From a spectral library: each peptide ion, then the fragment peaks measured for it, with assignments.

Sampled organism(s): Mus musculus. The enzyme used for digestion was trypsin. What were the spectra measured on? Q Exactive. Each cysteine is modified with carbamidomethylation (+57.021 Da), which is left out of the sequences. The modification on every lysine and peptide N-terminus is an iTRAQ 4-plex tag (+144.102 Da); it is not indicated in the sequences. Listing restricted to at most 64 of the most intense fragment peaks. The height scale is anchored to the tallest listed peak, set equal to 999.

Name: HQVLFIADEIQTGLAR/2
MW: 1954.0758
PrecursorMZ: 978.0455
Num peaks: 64
104.111 82
110.071 196 imm. H
120.081 159 imm. F
136.075 75
145.108 415 cleaved tag
158.092 100 y1-NH3
175.119 538 y1
178.211 113
179.064 409
181.068 169
187.071 94 internal AD
212.103 73
229.129 115 y2-NH3
233.164 115 internal LF-CO
242.150 92 internal IQ
245.076 60 internal DE
246.155 99 y2
254.173 83 a1
259.152 95
261.159 118 internal LF
266.124 86
282.168 340 b1
291.214 84
299.194 67
316.114 170 internal ADE
347.183 83
359.240 56 y3
365.193 69
382.233 74 a2
383.192 83
388.209 57
410.227 949 b2
416.262 210 y4
429.198 117 internal IADE
447.224 66 internal FIAD
471.259 86
478.277 87
481.301 147 a3
500.282 62 y5-NH3
509.295 653 b3
517.309 105 y5
542.287 82
587.326 116
594.384 84 a4
622.379 354 b4
628.341 58 y6-NH3
645.369 99 y6
738.428 81
758.453 306 y7
769.450 173 b5
788.420 59
869.483 109 y8-H2O
887.494 999 y8
934.419 159
1002.519 180 y9
1012.505 54
1073.558 439 y10
1186.643 252 y11
1333.707 419 y12
1446.794 348 y13
1545.866 185 y14
1656.902 121 y15-NH3
1673.918 93 y15
1810.986 200
Confidence: confident

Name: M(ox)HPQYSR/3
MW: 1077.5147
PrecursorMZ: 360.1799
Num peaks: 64
101.071 33 imm. Q
104.111 28
110.072 373 imm. H
112.087 38 imm. R-NH3
125.043 38
130.061 50
136.076 127 imm. Y
145.108 141 cleaved tag
156.101 63
158.093 161 y1-NH3
163.119 160
168.102 23
169.109 999
175.119 400 y1
183.107 40
193.109 35
198.124 120 internal PQ-CO
200.151 88
201.108 216
202.119 32
221.104 24
223.108 48 internal YS-CO
226.119 241 internal PQ
227.113 35
228.146 168
240.146 118
245.125 254 y2-NH3
246.124 67
247.108 95
251.103 50 internal YS
257.137 29
262.151 210 y2
264.135 83
264.151 33 a1
268.135 36 y4-H2O^2
272.147 25
274.119 52
275.103 33
281.665 31
291.215 47
292.145 364 b1
295.662 26
305.140 32
317.153 160 y5-NH3^2
325.667 153 y5^2
337.211 139
362.135 28
365.206 78 b2-CH4SO
389.182 29 internal PQY
390.178 43
401.210 96 a2
402.247 23
407.206 67 y3-H2O
408.187 92 y3-NH3
425.215 751 y3
429.204 83 b2
475.231 28
518.236 80
535.263 178 y4-H2O
536.247 629 y4-NH3
553.274 879 y4
615.290 31
633.301 25 y5-NH3
650.327 283 y5
Confidence: confident

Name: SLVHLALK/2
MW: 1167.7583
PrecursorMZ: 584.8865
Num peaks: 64
110.071 231 imm. H
120.081 96
136.076 51
145.108 430 cleaved tag
145.114 67
158.092 75
161.104 50
163.119 61
169.097 50
171.121 70
173.092 55
175.119 535
214.119 126
232.141 168 b1
234.153 54
239.114 78
251.150 63
252.146 100
280.178 140
291.215 509 y1
295.151 146
304.176 52
308.173 540
312.177 81
317.230 70 a2
322.187 59 internal HLA
345.225 367 b2
363.243 77 y5^2
396.199 93
404.299 314 y2
416.299 156 a3
421.256 195 internal VHLA
423.805 79
444.294 388 b3
475.336 525 y3
547.303 63
553.356 144 a4
563.413 64
568.324 48
581.352 214 b4
588.421 361 y4
601.288 295
625.345 132
653.388 64
676.497 52
688.325 52
694.439 76 b5
722.360 64
725.480 371 y5
731.330 109
748.356 590
765.476 63 b6
824.548 89 y6
839.424 57
844.414 62
846.601 54
861.440 572
912.528 92
964.467 48
980.477 54
1007.480 113
1024.505 999
1024.664 165
1025.623 60
Confidence: confident

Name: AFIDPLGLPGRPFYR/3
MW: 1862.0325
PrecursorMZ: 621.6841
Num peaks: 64
110.071 263
120.081 253 imm. F
136.076 49 imm. Y
145.108 111 cleaved tag
159.092 67
175.119 202 y1
183.149 81 internal PL-CO
188.151 87 a1
191.118 39
211.144 42 internal PL
216.146 114 b1
219.113 43
244.093 42
246.156 261
260.137 38
268.165 139 internal PLG
291.215 219
294.156 32
315.130 37
316.682 31
353.255 57
361.183 55
363.215 131 b2
366.183 79
380.181 119
388.268 149
438.228 74 y7-NH3^2
445.289 225
446.743 58 y7^2
448.235 119
448.304 41 a3
476.299 73 b3
508.252 54
558.374 59
561.319 185
582.303 126 y4
591.326 360 b4
594.298 37
603.310 52
628.353 37 y11-NH3^2
632.356 121
636.864 999 y11^2
672.417 68
694.378 33 y12^2
731.360 37
736.378 36
759.353 49
760.415 35
778.400 41 y6-NH3
789.389 61
803.406 32
824.455 47 y14^2
824.956 62 y14^2+i
832.447 55
850.457 38
859.972 105
875.448 482 y7-NH3
890.437 68
892.480 71 y7
991.484 135
1045.558 97 y9-NH3
1070.619 40
1093.549 34
1116.624 37
Confidence: confident

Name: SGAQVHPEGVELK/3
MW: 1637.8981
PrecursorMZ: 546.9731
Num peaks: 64
110.071 750 imm. H
120.081 64
136.076 61
145.108 284 cleaved tag
145.114 45
158.093 64
163.118 122
175.119 371
199.108 189 internal PE-CO
216.145 51
227.103 143 internal PE
228.182 66
232.141 55 b1
235.119 45 internal HP
246.157 105
274.152 104
284.124 147 internal PEG
288.203 46
291.215 582 y1
348.699 132
355.197 88
360.200 174 b3
362.697 122 b6^2
377.225 67
378.248 117
383.191 56 internal PEGV
388.268 94
401.287 65
404.299 346 y2
419.124 45
424.239 85
430.242 58
433.199 71
458.268 130 y7^2
460.263 112 a4
488.259 999 b4
512.235 63 internal PEGVE
514.774 68
515.331 106 y3-H2O
515.777 154
517.791 45 y8-H2O^2
530.337 63
533.341 218 y3
559.333 216 a5
563.224 82
587.327 666 b5
624.350 46
632.411 56 y4
659.371 57
689.432 405 y5
692.268 303
696.393 86 a6
724.387 85 b6
785.360 61
800.466 86 y6-H2O
805.351 155
818.476 214 y6
819.403 274
886.446 95
915.528 380 y7
930.431 76
947.498 116
948.442 581
948.546 76
Confidence: confident

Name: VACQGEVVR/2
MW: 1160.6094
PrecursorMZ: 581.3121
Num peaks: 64
101.071 38 imm. Q
110.071 65
112.087 48 imm. R-NH3
133.043 55 imm. C(cam)
142.098 48
145.108 690 cleaved tag
158.092 129 y1-NH3
171.149 39
175.119 742 y1
187.071 41 internal GE
216.182 170 a1
232.075 58 internal AC
232.140 72
244.178 169 b1
257.161 135 y2-NH3
274.187 85 y2
286.139 66 internal GEV
289.096 94 internal CQ
291.215 155
315.130 89 internal QGE
315.215 73 b2
331.144 44
331.209 143
346.118 61 internal CQG
360.133 40 internal ACQ
360.248 71
362.252 181
373.256 176 y3
384.236 77
397.171 62
414.200 40 internal QGEV
430.278 44
447.251 69 a3
475.161 85 internal CQGE
475.245 81 b3
492.273 52
546.198 83
559.320 182 y5
572.319 85
574.229 42
574.333 101
603.305 84 b4
645.266 60
660.326 110 b5
670.352 88 y6-NH3
677.322 84
687.379 148 y6
734.362 42
761.375 59 a6
789.369 284 b6
806.364 38
807.401 78
827.438 53
830.383 44 y7-NH3
847.409 277 y7
888.437 58 b7
901.420 43 y8-NH3
903.417 267
918.446 999 y8
926.507 41
999.514 37
1000.490 52
1016.498 42
1017.514 986
Confidence: confident